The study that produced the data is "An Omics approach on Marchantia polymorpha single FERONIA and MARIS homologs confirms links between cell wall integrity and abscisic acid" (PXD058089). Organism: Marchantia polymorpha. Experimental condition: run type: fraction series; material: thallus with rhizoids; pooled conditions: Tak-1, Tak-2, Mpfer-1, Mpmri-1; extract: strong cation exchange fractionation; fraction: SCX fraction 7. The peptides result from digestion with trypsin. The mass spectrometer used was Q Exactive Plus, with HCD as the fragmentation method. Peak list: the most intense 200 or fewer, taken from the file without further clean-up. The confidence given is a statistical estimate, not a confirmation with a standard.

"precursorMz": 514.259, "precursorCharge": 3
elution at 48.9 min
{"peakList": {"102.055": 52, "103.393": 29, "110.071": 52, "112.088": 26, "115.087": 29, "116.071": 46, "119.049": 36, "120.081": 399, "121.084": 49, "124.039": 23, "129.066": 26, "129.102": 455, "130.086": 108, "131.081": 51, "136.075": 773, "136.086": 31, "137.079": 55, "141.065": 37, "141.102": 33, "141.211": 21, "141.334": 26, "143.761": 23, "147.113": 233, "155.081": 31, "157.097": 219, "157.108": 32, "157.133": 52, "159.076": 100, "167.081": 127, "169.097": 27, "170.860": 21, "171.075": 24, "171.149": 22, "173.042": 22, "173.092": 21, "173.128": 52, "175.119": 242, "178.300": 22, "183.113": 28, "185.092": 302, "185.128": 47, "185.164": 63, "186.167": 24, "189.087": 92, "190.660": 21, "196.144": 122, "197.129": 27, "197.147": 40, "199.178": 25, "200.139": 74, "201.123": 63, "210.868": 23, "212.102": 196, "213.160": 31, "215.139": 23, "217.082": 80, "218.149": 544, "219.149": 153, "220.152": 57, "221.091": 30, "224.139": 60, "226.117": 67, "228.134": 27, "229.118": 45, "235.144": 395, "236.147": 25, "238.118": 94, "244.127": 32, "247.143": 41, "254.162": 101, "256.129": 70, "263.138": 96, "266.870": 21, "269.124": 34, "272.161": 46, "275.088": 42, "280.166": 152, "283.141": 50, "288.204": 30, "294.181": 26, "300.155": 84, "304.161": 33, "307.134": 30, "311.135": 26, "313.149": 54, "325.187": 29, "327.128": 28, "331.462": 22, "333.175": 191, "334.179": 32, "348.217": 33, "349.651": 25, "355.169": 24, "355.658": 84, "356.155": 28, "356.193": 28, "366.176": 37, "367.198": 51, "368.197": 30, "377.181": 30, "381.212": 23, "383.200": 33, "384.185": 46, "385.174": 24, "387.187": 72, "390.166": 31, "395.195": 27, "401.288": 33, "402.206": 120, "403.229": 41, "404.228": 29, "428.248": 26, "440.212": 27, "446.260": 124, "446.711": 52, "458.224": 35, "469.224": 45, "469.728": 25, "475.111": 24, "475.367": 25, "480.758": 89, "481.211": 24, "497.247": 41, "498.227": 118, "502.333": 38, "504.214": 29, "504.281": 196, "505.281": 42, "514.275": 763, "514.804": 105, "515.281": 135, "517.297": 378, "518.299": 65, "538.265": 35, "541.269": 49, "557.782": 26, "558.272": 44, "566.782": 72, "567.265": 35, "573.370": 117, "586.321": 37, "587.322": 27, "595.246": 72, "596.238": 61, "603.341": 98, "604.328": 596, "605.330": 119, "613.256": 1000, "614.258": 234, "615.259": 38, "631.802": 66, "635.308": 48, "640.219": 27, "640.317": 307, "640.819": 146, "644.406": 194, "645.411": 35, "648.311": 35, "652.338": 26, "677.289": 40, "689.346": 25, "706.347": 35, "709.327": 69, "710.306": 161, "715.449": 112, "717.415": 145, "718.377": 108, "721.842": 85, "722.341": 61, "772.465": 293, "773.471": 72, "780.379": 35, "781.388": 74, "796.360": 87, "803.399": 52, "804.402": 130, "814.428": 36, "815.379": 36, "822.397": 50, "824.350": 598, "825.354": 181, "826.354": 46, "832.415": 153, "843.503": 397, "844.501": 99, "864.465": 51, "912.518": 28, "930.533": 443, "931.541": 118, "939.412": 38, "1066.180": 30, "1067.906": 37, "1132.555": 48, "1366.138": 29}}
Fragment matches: 613.256 -> b5; 824.350 -> b7; 604.328 -> y6; 218.149 -> y2; 129.102 -> y1-H2O; 517.297 -> y5; 614.258 -> b5 isotope; 147.113 -> y1; 333.175 -> y3; 825.354 -> b7 isotope; 710.306 -> b6; 717.415 -> y7; 446.260 -> y4; 605.330 -> y6 isotope; 498.227 -> b4; 130.086 -> y1-NH3; 254.162 -> b2; 796.360 -> a7; 300.155 -> int ALD; 355.658 -> b6++; 200.139 -> y2-H2O; 387.187 -> int SALD; 595.246 -> b5-H2O; 518.299 -> y5 isotope; 201.123 -> y2-NH3; 102.055 -> imm. E; 826.354 -> b7 2nd isotope; 272.161 -> int LSA; 469.224 -> b8++; 615.259 -> b5 2nd isotope; 366.176 -> b3-NH3; 586.321 -> y6-H2O; 814.428 -> y8-NH3; 383.200 -> b3; 334.179 -> y3 isotope; 307.134 -> b5++; 325.187 -> int PNL; 327.128 -> int DPN; 440.212 -> int DPNL; 587.322 -> y6-H2O isotope; 428.248 -> y4-H2O; 112.088 -> imm. R-NH3; 469.728 -> b8++ isotope
Peptide: RPEDDPNLSALDAK
Match confidence: 99%
Modifications: none; Molecular formula: C64H105N19O25; Monoisotopic mass: 1539.7529 Da; Cleavages seen: 12 of 13; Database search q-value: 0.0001; Source protein: Uncharacterized protein (AXG93_4486s1060, A0A176WBD5); Protein positions: 261-274; Neutral mass: 1539.755 Da